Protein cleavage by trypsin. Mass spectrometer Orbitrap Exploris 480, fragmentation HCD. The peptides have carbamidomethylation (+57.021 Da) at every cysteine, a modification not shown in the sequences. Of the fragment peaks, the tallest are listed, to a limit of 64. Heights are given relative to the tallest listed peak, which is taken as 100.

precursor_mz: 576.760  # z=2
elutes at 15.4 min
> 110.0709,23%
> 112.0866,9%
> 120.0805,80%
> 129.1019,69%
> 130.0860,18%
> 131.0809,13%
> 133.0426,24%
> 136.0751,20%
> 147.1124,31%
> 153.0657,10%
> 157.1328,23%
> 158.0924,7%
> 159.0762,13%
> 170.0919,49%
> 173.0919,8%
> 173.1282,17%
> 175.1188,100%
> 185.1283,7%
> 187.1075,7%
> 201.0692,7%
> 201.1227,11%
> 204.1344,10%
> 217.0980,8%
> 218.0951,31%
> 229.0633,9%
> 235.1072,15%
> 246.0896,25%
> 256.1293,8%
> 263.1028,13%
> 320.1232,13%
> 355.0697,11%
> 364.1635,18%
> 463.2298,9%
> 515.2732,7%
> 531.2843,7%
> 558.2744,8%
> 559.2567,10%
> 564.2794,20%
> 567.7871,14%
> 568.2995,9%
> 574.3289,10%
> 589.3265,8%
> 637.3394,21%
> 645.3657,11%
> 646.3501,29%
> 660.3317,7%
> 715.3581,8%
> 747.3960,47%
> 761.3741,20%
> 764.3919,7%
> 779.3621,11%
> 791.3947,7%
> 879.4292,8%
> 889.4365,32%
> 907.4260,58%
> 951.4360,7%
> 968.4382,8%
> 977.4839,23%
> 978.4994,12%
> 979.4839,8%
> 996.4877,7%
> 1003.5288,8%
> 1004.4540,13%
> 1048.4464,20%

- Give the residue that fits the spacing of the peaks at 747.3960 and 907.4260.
  The gap comes to 160.0300. The residue that fits is cysteine (C) with carbamidomethylation, residue mass 160.0306.

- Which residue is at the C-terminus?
  Arginine [R].

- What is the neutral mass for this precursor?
  It comes to 1151.505 Da, via (m/z − 1.00728) × 2.

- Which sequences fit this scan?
  1. NMCTGSVVER (99%)

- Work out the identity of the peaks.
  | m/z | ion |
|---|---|
| 175.1188 | y1 |
| 589.3265 | y5 |
| 646.3501 | y6 |
| 747.3960 | y7 |
| 907.4260 | y8 |
| 246.0896 | b2 |
| 158.0924 | y1-NH3 |
| 229.0633 | b2-NH3 |
| 218.0951 | a2 |
| 112.0866 | immonium R-NH3 |
| 133.0426 | immonium C(cam) |

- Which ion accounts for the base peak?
  The peak at m/z 175.1188 belongs to y1, i.e. the last residue (R), charge 1+.

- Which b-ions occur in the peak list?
  b2.

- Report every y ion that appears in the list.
  y1, y5, y6, y7 and y8.

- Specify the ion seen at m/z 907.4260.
  The ion observed at m/z 907.4260 is y8. It represents the last 8 residues (CTGSVVER), charge 1+.